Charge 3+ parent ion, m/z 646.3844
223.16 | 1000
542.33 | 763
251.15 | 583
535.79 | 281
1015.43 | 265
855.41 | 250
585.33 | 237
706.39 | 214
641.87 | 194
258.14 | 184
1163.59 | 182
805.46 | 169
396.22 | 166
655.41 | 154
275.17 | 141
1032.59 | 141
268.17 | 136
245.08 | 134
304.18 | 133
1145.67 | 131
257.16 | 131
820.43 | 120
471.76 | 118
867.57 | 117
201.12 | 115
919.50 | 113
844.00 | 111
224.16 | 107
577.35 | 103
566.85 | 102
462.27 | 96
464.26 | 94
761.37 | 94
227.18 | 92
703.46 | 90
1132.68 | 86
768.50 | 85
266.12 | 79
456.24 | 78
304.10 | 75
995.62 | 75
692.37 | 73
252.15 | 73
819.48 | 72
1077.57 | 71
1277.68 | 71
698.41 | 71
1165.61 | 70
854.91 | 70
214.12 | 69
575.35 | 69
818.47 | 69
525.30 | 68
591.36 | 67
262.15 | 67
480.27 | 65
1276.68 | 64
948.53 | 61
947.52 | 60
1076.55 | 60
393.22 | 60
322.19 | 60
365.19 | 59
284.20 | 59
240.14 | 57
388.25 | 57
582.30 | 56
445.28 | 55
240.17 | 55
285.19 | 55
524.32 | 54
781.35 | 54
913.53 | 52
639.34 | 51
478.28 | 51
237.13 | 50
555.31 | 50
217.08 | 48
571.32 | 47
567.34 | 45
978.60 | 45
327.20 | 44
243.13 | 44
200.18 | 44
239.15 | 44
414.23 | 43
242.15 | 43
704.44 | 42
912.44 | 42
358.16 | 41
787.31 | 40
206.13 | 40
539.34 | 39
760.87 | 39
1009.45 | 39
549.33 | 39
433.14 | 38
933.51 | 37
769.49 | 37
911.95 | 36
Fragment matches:
* 275.17 = y2
* 388.25 = y3
* 445.28 = y4
* 542.33 = y5
* 655.41 = y6
* 768.50 = y7
* 867.57 = y8
* 995.62 = y9
* 1132.68 = y10
* 566.85 = y10^2+
* 844.00 = y16^2+
* 251.15 = b2
* 322.19 = b3
* 393.22 = b4
* 464.26 = b5
* 577.35 = b6
* 706.39 = b7
* 805.46 = b8
* 471.76 = b9^2+
* 535.79 = b10^2+
* 585.33 = b11^2+
* 641.87 = b12^2+
* 698.41 = b13^2+
* 257.16 = y2-H2O
* 258.14 = y2-NH3
* 525.30 = y5-NH3
* 978.60 = y9-NH3
* 304.18 = b3-H2O
* 214.12 = internal AAA
* 242.15 = internal LQ
* 478.28 = internal HQVL
Best hit: HIAAALEVHQVLLPGLQK [0.99]
Mods: none
Formula: C89H149N25O23
Calculated mass: 1936.1258 Da
Intensity explained: 43%
Species: Rattus norvegicus
Observed mass: 1936.131 Da
Peptide ends: one end was not made by the enzyme
Stretches of unproven order: H1-I2, Q17-K18

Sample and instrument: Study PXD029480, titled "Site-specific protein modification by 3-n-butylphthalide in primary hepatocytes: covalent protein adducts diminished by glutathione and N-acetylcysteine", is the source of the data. The sample analysed here came from Rattus norvegicus. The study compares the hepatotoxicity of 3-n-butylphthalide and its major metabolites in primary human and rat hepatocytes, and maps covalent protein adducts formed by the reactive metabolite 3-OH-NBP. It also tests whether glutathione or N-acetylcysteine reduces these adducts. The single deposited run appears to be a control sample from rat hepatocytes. Protein digestion was performed with trypsin. MS instrument: Q Exactive HF-X.